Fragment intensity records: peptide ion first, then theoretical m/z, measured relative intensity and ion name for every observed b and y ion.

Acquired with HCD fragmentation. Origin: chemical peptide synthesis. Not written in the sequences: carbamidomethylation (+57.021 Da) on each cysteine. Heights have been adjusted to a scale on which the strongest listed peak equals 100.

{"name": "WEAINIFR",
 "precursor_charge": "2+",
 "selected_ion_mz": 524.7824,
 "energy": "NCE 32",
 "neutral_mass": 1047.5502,
 "peaks": {"175.119": [12, "y1+"], "316.129": [22, "b2+"], "322.187": [7, "y2+"], "387.166": [9, "b3+"], "549.314": [21, "y4+"], "662.398": [24, "y5+"], "733.436": [100, "y6+"], "862.478": [50, "y7+"]}}

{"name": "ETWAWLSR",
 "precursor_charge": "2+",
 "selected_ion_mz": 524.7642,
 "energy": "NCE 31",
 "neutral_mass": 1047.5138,
 "peaks": {"175.119": [9, "y1+"], "231.098": [7, "b2+"], "262.151": [24, "y2+"], "281.161": [1, "y4++"], "316.679": [1, "y5++"], "375.235": [50, "y3+"], "409.719": [3, "y6++"], "417.177": [3, "b3+"], "488.214": [2, "b4+"], "561.314": [100, "y4+"], "632.352": [84, "y5+"], "674.293": [1, "b5+"], "818.431": [49, "y6+"], "919.478": [3, "y7+"]}}

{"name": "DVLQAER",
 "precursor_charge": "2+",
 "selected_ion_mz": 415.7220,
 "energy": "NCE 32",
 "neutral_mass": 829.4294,
 "peaks": {"175.119": [21, "y1+"], "215.103": [28, "b2+"], "252.132": [1, "y4++"], "304.162": [5, "y2+"], "308.674": [4, "y5++"], "328.187": [2, "b3+"], "375.199": [43, "y3+"], "503.257": [64, "y4+"], "616.341": [100, "y5+"], "715.410": [1, "y6+"]}}

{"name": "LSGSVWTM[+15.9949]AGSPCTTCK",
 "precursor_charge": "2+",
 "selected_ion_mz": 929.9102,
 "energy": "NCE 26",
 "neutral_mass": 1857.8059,
 "peaks": {"147.113": [5, "y1+"], "201.123": [2, "b2+"], "258.145": [2, "b3+"], "307.143": [19, "y2+"], "345.177": [13, "b4+"], "444.245": [23, "b5+"], "509.239": [14, "y4+"], "564.728": [2, "y10++"], "615.252": [6, "y11++"], "630.325": [17, "b6+"], "669.269": [5, "y5+"], "708.291": [29, "y12++"], "731.372": [9, "b7+"], "757.825": [9, "y13++"], "766.322": [100, "y6+"], "801.341": [2, "y14++"], "829.852": [14, "y15++"], "853.354": [26, "y7+"], "873.368": [9, "y16++"], "878.408": [10, "b8+"], "910.376": [82, "y8+"], "949.445": [13, "b9+"], "981.413": [64, "y9+"], "1006.466": [7, "b10+"], "1093.498": [16, "b11+"], "1128.448": [54, "y10+"], "1229.496": [97, "y11+"], "1415.575": [96, "y12+"], "1451.629": [2, "b14+"], "1514.644": [9, "y13+"], "1552.677": [2, "b15+"], "1658.697": [2, "y15+"]}}

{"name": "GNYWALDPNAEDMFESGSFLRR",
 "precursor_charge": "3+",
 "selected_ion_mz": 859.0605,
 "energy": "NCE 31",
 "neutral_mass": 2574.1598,
 "peaks": {"172.072": [11, "b2+"], "175.119": [9, "y1+"], "335.135": [8, "b3+"], "521.214": [3, "b4+"], "592.251": [4, "b5+"], "615.308": [9, "y10++"], "672.822": [2, "y11++"], "772.862": [2, "y13++"], "829.883": [2, "y14++"], "878.410": [100, "y15++"], "935.923": [12, "y16++"], "992.465": [19, "y17++"], "1027.984": [30, "y18++"], "1121.023": [14, "y19++"], "1229.609": [2, "y10+"]}}